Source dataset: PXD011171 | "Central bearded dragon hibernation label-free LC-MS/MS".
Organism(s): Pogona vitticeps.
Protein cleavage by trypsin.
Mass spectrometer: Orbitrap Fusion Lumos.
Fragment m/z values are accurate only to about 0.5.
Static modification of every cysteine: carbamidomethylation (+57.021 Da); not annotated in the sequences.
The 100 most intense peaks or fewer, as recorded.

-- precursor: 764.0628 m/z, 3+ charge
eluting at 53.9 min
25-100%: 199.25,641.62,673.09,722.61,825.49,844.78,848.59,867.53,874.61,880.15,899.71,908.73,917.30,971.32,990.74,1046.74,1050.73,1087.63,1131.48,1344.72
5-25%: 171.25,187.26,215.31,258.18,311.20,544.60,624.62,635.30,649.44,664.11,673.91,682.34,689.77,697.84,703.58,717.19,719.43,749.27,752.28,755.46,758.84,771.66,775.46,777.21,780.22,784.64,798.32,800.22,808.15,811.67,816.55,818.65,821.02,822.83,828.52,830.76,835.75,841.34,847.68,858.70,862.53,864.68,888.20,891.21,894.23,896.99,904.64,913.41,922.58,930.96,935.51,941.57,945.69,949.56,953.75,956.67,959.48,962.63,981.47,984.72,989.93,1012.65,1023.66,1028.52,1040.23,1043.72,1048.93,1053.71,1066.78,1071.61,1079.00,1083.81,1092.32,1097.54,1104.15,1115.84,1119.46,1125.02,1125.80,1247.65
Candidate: VVIYQEDVPCPSSLSVVKDR [0.99]
Modifications: only the fixed ones; Elemental formula: C100H164N26O33S; Precursor mass error: -0.4 ppm; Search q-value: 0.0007; Protein match: Muscle-restricted coiled-coil protein (CAVIN4, A0A6J0TWU3); Organism: Pogona vitticeps
Peak labels: 703.58: y6; 816.55: y7; 990.74: y9; 1087.63: y10; 544.60: y10++; 1247.65: y11; 624.62: y11++; 1344.72: y12; 673.09: y12++; 722.61: y13++; 780.22: y14++; 844.78: y15++; 908.73: y16++; 1046.74: y18++; 199.25: b2; 899.71: y16-H2O++; 171.25: a2